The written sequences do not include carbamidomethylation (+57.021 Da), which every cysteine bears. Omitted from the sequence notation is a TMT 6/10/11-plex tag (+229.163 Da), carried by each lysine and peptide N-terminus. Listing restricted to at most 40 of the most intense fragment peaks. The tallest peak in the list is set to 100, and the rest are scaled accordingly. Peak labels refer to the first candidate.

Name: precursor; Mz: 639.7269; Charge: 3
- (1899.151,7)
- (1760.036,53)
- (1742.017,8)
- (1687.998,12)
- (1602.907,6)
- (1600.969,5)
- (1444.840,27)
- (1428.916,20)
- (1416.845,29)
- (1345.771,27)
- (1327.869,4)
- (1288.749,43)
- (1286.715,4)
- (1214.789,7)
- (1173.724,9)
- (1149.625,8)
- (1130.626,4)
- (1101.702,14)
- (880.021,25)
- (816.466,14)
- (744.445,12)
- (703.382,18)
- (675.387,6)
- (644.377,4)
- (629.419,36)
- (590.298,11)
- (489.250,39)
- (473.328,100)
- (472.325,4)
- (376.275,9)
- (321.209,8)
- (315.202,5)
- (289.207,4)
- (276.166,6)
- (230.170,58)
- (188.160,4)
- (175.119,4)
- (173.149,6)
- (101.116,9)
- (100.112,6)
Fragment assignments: y1 +K = 376.275, y2 +P = 473.328, y4 +GV = 629.419, y5 +D = 744.445, y6 +K = 1101.702, y7 +I = 1214.789, y8 +L = 1327.869, y9 +T = 1428.916, y11 +GD = 1600.969, b3 +SGD = 489.250, b4 +T = 590.298, b5 +L = 703.382, b6 +I = 816.466, b7 +K = 1173.724, b8 +D = 1288.749, b9 +G = 1345.771, b10 +V = 1444.840, a1 = 289.207, a5 = 675.387, a10 = 1416.845, whole tag = 230.170
Best hit: SGDTLIKDGVPK (prob. 99%)
Molecular formula: C77[13C]12H152N17[15N]3O25
Error: +2.0 ppm

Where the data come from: The sample comes from Staphylococcus aureus. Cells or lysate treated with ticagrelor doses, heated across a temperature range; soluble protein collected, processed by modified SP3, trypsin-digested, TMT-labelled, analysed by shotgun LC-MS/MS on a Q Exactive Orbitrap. Sample conditions: tmt mix: ticagrelor doses and temperatures (2D thermal proteome profiling). Proteolytic enzyme: trypsin. These spectra were measured on Q Exactive.